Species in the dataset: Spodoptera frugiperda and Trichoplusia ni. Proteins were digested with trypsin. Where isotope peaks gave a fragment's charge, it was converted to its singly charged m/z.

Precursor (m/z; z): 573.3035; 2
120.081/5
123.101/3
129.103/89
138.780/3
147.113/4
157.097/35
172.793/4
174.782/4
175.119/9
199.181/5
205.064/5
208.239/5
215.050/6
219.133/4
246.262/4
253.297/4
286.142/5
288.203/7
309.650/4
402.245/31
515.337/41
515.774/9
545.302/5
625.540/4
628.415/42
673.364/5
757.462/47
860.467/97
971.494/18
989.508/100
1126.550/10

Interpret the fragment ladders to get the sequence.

The precursor appears at m/z 573.3035 with charge 2+; its neutral mass is 1144.592 Da.

y fragments, read from the C-terminus, starting with one water and one proton (19.018):
y1 175.119: +156.101 = R
y2 288.203: +113.084 = L/I
y3 402.245: +114.042 = N
y4 515.337: +113.092 = L/I
y5 628.415: +113.078 = L/I
y6 757.462: +129.047 = E
y7 860.467: +103.005 = C
y8 989.508: +129.041 = E
Whole peptide (MH+) minus the last y ion: 156.09 = a gap that fits R, or G + V (order open)

b ladder as read from the N-terminus, with a proton (1.007) as the base:
b? 157.097: +156.090 = a gap that fits R, or G + V (order open)
b? 286.142: +129.045 = E
b? 971.494: +685.352 = a gap of unknown composition
MH+ minus water minus the last b ion: 156.10 = R

Sequence with mass gaps: (156.090 Da)ECELLNLR. Read L as L or I.

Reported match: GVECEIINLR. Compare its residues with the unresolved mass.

- GV: calculated 156.090, observed 156.090
The whole peptide comes to 1144.591 Da, against 1144.592 measured.

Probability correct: 99%
Peak annotations: 175.119 = y1 | 288.203 = y2 | 402.245 = y3 | 515.337 = y4 | 628.415 = y5 | 757.462 = y6 | 860.467 = y7 | 989.508 = y8 | 157.097 = b2 | 286.142 = b3 | 971.494 = b9 | 129.103 = a2